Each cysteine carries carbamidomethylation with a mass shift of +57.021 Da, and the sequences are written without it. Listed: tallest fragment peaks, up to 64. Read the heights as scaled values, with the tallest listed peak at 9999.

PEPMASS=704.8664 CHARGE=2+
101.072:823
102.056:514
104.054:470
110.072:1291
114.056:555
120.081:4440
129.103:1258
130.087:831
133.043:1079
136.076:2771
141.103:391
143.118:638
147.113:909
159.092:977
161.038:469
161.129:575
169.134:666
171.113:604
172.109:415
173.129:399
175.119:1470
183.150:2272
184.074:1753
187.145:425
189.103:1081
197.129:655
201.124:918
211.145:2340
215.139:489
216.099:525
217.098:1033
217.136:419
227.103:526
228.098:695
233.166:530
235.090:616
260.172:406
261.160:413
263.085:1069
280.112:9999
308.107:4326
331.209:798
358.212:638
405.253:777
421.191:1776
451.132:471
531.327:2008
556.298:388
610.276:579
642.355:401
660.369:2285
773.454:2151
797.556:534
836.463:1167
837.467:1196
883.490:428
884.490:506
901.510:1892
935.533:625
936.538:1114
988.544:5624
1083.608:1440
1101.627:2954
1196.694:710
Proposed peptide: CFLSQLESLAAR(+14.02), 65%
Precursor neutral mass: 1407.718 Da
Ions assigned: 260.172 -> y2; 331.209 -> y3; 531.327 -> y5; 660.369 -> y6; 773.454 -> y7; 901.510 -> y8; 988.544 -> y9; 1101.627 -> y10; 308.107 -> b2; 421.191 -> b3; 172.109 -> y1-NH3; 642.355 -> y6-H2O; 884.490 -> y8-NH3; 1083.608 -> y10-H2O; 133.043 -> a1; 280.112 -> a2; 173.129 -> int(LS-CO); 201.124 -> int(LS); 216.099 -> int(SQ); 233.166 -> int(FL-CO); 261.160 -> int(FL); 101.072 -> immonium Q; 102.056 -> immonium E; 120.081 -> immonium F

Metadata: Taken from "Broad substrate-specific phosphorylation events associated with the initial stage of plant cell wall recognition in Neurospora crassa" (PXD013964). This sample is of Neurospora crassa origin. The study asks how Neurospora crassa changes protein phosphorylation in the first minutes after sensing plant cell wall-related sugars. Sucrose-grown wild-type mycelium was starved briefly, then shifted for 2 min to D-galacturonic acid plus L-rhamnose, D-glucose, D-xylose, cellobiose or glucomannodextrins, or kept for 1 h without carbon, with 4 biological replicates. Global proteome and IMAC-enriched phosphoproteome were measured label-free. Experimental condition: strain: FGSC 2489; genotype: wild type; medium: Vogel's salts, pre-grown on 2% sucrose; treatment: cellobiose; dose: 0.5%; time: 2 minute. The proteins had been digested by trypsin. The measurements were made on Q Exactive.